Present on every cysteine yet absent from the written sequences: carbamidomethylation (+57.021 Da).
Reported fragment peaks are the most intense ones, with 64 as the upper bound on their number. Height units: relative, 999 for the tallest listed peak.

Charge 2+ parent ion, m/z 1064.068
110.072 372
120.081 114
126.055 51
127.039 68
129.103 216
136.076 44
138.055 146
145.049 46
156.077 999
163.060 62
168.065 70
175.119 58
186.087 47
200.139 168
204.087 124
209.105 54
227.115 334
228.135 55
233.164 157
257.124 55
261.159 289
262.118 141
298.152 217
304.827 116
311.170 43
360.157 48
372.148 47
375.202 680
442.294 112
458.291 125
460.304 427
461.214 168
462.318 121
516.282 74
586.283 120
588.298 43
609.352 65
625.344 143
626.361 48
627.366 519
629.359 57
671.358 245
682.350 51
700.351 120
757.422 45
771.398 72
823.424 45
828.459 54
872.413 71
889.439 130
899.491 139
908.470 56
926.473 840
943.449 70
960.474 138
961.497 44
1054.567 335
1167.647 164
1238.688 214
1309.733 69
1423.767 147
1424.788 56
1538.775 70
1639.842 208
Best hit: IFNITDNAAIKPGTPLYAAH
Chance of being right: 99%
Elemental formula: C98H151N25O28
Share of listed intensity explained: 66%
Backbone bonds with an ion: 14 of 19
Measured neutral mass: 2126.121 Da
Annotated peaks: 156.077 is y1+ | 926.473 is y9+ | 375.202 is b3+ | 110.072 is imm H | 1054.567 is y10+ | 227.115 is y2+ | 261.159 is b2+ | 671.358 is y6+ | 298.152 is y3+ | 1238.688 is y12+ | 1639.842 is y16+ | 461.214 is y4+ | 200.139 is int. NI-CO | 1167.647 is y11+ | 233.164 is a2+ | 1423.767 is y14+ | 262.118 is int. FN | 960.474 is b9+ | 889.439 is b8+ | 120.081 is imm F | 516.282 is int. PLYAA | 872.413 is b8-NH3+ | 943.449 is b9-NH3+ | 1309.733 is y13+ | 908.470 is y9-H2O+ | 228.135 is int. NI | 257.124 is int. NAA | 209.105 is y2-H2O+ | 372.148 is int. DNAA | 186.087 is int. NA | 136.076 is imm Y

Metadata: Sample from Homo sapiens. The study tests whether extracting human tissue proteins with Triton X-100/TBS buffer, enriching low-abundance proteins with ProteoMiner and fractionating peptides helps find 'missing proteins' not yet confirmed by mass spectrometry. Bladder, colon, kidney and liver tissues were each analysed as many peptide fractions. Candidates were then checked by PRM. Conditions of this sample: material: liver tissue; method: LC-MS/MS, Q Exactive HF. Ions fragmented via HCD.